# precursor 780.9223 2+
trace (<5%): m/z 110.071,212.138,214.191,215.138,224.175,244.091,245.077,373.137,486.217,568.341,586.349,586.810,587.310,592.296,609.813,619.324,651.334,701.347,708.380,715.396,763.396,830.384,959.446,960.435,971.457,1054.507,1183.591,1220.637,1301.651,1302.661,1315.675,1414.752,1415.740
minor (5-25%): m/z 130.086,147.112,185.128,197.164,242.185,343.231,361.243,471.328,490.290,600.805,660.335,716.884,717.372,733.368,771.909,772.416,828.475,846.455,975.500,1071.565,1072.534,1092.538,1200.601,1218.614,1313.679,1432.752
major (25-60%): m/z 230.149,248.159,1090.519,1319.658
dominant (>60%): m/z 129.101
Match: KITKDEINEEITK - near certain
PTMs: none | Chemical formula: C67H117N17O25 | Precursor mass error: -6.8 ppm | Explained intensity: 85% | Cleavages seen: 12 of 12 | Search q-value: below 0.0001 | Measured neutral mass: 1559.830 Da | Stretches of unproven order: none
Explained peaks: 129.101 -> y1-18, 130.086 -> y1-17, 147.112 -> y1, 214.191 -> a2, 215.138 -> int(IT), 224.175 -> b2-18, 230.149 -> y2-18, 242.185 -> b2, 244.091 -> int(NE), 245.077 -> int(DE), 248.159 -> y2, 343.231 -> b3, 361.243 -> y3, 471.328 -> b4, 486.217 -> int(EINE), 490.290 -> y4, 568.341 -> b5-18, 586.349 -> b5, 592.296 -> b10-17^2, 600.805 -> b10^2, 609.813 -> y10^2, 619.324 -> y5, 651.334 -> y11-18^2, 660.335 -> y11^2, 715.396 -> b6, 716.884 -> y12^2, 733.368 -> y6, 771.909 -> p-18^2, 772.416 -> p-17^2, 828.475 -> b7, 846.455 -> y7, 975.500 -> y8, 1071.565 -> b9, 1090.519 -> y9, 1183.591 -> b10-17, 1200.601 -> b10, 1218.614 -> y10, 1301.651 -> y11-18, 1302.661 -> y11-18 iso1, 1313.679 -> b11, 1319.658 -> y11, 1414.752 -> b12, 1415.740 -> y12-17, 1432.752 -> y12

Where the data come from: The protease here was trypsin. Tandem mass spectra were obtained on Orbitrap Exploris 480 by means of HCD fragmentation.